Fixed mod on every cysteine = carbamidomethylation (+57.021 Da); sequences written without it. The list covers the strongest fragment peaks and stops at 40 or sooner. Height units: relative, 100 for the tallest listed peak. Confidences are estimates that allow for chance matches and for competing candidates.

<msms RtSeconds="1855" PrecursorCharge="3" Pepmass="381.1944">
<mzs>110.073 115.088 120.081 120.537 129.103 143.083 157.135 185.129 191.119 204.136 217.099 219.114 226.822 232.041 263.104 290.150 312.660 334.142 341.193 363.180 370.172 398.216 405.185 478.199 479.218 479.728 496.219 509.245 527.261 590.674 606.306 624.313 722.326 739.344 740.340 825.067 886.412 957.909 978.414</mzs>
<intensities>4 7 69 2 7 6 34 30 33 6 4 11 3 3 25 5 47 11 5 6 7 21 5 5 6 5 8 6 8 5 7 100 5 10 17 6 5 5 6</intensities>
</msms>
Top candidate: LAAFDPEGHGK
Conf.: confident, 99%
Runners-up: none found
Chemical formula: C51H76N14O16
Error: +4.4 ppm
Protein: Dystrobrevin alpha (DTNA, Q9Y4J8)
Protein's organism: Homo sapiens
Observed mass: 1140.561 Da
Fragment ions:
m/z 110.073: imm. H
m/z 115.088: internal AA-CO
m/z 120.081: imm. F
m/z 129.103: y1-H2O
m/z 143.083: internal AA
m/z 157.135: a2
m/z 185.129: b2
m/z 191.119: internal AF-CO
m/z 204.136: y2
m/z 219.114: internal AF
m/z 263.104: internal FD
m/z 290.150: internal AAF
m/z 312.660: y6++
m/z 334.142: internal AFD
m/z 341.193: y3
m/z 370.172: y7++
m/z 398.216: y4
m/z 479.218: y9++
m/z 509.245: y5-H2O
m/z 527.261: y5
m/z 606.306: y6-H2O
m/z 624.313: y6
m/z 739.344: y7
m/z 886.412: y8

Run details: This one is from Homo sapiens. For these spectra the fragmentation method was HCD.